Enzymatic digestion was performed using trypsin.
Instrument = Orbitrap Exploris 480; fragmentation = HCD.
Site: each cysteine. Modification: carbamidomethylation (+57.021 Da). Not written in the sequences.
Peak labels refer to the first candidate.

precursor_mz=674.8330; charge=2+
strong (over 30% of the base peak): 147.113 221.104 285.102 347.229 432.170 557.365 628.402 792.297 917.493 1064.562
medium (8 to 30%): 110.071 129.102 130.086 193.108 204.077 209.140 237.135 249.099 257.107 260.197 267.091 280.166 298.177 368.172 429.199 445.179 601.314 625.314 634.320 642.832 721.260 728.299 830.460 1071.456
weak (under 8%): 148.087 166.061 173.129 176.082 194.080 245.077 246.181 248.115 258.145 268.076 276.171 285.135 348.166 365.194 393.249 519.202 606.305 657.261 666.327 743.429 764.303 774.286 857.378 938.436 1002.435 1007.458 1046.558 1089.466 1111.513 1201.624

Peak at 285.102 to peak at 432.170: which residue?
The peaks are 147.068 apart, matching phenylalanine (F) with residue mass 147.068.

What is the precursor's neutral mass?
That works out to 1347.651 Da: (m/z − 1.00728) × 2.

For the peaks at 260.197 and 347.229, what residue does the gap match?
Measured gap 87.032 versus residue mass 87.032: a match to serine (S).

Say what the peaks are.
147.113 = y1 +K; 260.197 = y2 +I; 347.229 = y3 +S; 557.365 = y5 +PL; 628.402 = y6 +A; 743.429 = y7 +D; 830.460 = y8 +S; 917.493 = y9 +S; 1064.562 = y10 +F; 1201.624 = y11 +H; 601.314 = y11++; 285.102 = b2 +M(+15.99)H; 432.170 = b3 +F; 519.202 = b4 +S; 721.260 = b6 +SD; 792.297 = b7 +A; 445.179 = b8++ +P; 1002.435 = b9 +L; 1089.466 = b10 +S; 129.102 = y1-H2O; 130.086 = y1-NH3; 1046.558 = y10-H2O; 221.104 = b2-CH4SO; 267.091 = b2-H2O; 368.172 = b3-CH4SO; 657.261 = b6-CH4SO; 728.299 = b7-CH4SO; 774.286 = b7-H2O; 938.436 = b9-CH4SO; 1071.456 = b10-H2O; 257.107 = a2; 764.303 = a7; 642.832 = p-CH4SO++; 280.166 = internal-PLS-H2O; 285.135 = internal-HF; 298.177 = internal-PLS; 110.071 = imm H

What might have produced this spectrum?
M(+15.99)HFSSDAPLSIK (99%)

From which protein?
Chaperone protein HtpG (htpG, A0A857DKR0), residues 259 to 270.